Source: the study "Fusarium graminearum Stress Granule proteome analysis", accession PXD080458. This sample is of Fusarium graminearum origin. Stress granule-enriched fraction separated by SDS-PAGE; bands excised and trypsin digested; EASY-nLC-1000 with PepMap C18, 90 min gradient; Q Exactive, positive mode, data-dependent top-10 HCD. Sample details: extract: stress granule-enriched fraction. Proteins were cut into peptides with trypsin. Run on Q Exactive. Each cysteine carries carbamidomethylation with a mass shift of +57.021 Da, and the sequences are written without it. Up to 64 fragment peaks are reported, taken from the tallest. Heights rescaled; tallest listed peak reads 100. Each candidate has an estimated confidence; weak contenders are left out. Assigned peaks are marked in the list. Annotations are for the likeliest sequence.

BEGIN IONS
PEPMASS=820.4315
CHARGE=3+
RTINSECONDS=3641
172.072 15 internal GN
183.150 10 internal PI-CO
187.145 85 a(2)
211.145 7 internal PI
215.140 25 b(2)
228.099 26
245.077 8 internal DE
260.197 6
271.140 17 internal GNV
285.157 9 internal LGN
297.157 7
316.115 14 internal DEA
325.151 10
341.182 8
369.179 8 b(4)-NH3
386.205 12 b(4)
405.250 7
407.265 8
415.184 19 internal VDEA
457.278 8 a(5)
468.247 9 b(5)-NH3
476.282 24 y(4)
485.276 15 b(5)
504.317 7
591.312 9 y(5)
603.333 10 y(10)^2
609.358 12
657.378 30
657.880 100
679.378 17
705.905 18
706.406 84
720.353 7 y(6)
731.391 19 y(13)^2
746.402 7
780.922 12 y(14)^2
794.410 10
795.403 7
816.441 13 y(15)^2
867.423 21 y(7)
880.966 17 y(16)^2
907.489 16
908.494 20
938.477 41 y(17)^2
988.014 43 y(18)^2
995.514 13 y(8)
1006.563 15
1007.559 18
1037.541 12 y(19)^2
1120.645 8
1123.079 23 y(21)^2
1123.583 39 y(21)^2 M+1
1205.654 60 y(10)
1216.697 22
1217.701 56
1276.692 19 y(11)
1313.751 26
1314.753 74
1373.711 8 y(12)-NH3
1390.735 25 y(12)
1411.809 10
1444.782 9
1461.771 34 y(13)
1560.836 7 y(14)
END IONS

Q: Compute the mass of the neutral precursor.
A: Neutral mass = 3 × (m/z − 1.00728) = 2458.273 Da.

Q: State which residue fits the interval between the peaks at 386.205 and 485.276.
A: Peak-to-peak difference 99.071; matches valine (V), residue mass 99.068.

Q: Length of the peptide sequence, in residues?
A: 23 amino acid residues.

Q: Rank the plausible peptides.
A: {"TLGNVVDEAVANAPIKFEDSLTR": "99%"}

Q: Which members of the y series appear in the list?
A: y4, y5, y6, y7, y8, y10, y11, y12, y13, y14, y15, y16, y17, y18, y19 and y21.

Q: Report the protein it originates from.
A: Imidazole glycerol phosphate synthase hisHF (FUG_LOCUS179030, A0A2H3GXZ0, Gibberella zeae), residues 211 to 233.

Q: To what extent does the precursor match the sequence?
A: +0.9 ppm, based on a calculated m/z of 820.4307.